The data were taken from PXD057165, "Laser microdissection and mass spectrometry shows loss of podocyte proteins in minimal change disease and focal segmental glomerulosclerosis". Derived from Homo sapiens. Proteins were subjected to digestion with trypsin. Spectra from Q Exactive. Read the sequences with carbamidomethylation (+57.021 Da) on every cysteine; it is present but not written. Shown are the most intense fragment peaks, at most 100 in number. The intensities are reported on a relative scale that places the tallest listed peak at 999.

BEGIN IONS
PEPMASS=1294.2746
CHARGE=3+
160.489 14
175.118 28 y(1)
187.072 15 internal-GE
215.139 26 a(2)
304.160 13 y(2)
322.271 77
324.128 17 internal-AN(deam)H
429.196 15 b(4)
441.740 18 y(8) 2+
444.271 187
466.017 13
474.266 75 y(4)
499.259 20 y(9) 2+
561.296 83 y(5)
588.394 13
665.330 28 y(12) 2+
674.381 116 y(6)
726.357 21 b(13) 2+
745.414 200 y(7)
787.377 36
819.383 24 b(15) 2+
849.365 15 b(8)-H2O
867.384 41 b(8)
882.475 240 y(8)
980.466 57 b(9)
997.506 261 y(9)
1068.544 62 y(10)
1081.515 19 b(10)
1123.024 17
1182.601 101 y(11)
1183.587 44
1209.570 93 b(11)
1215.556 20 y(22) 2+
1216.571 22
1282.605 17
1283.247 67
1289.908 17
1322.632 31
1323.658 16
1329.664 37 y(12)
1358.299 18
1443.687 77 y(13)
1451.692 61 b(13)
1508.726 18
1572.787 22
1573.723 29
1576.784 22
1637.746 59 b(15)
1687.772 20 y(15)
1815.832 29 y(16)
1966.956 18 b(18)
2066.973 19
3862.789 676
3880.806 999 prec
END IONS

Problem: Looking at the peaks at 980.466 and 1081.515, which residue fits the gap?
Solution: Difference 101.049, in line with threonine (T) (residue mass 101.048).

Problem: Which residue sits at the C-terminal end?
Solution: Arginine, symbol R.

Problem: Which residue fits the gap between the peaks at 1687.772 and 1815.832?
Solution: The step is 128.060; glutamine (Q) has residue mass 128.059 and matches it.

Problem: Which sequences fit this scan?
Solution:
1. EIGEATEHLTQLEADLTDVQDENFNAN(deam)HALSGLER 0.99

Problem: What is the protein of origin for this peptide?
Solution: Laminin subunit beta-2 (LAMB2, P55268), residues 1268 to 1302.